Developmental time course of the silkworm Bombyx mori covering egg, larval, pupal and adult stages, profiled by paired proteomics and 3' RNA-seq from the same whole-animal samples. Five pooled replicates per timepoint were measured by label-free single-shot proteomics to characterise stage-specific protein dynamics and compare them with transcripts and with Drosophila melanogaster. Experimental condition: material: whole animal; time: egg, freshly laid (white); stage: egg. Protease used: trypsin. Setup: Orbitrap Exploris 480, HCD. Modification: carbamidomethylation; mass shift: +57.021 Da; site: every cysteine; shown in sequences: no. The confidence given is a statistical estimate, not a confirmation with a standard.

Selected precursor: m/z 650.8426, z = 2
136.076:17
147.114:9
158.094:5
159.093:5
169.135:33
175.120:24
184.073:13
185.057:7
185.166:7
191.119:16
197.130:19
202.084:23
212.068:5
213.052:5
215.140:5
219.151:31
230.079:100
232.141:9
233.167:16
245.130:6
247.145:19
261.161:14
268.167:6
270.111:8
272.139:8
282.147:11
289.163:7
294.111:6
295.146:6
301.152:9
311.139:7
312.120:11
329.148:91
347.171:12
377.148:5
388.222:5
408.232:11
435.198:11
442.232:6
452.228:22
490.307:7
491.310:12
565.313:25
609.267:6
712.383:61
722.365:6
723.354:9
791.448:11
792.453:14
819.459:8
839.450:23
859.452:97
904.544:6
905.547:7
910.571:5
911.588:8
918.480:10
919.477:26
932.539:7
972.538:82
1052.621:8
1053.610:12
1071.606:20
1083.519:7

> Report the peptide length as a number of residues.
10 residues long.

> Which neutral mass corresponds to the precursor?
Neutral mass = 2 × (m/z − 1.00728) = 1299.671 Da.

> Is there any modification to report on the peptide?
The answer is no.

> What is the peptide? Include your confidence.
  NDVLFFIYNR, probability 0.99

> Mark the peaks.
Imm-Y (136.076), y1-NH3 (158.094), y1 (175.120), a2 (202.084), b2-H2O (212.068), b2-NH3 (213.052), b2 (230.079), internal LF-CO (233.167), internal LF (261.161), y2-NH3 (272.139), y2 (289.163), internal FF (295.146), a3 (301.152), b3-H2O (311.139), b3-NH3 (312.120), b3 (329.148), internal LFF (408.232), y3-NH3 (435.198), b4 (442.232), y3 (452.228), y4 (565.313), y5 (712.383), y6 (859.452), y7 (972.538), y8 (1071.606)

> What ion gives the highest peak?
Assignment for m/z 230.079: b2, i.e. the first 2 residues (ND), charge 1+.

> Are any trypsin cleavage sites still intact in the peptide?
Missed sites: 0.

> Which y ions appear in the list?
y1, y2, y3, y4, y5, y6, y7 and y8.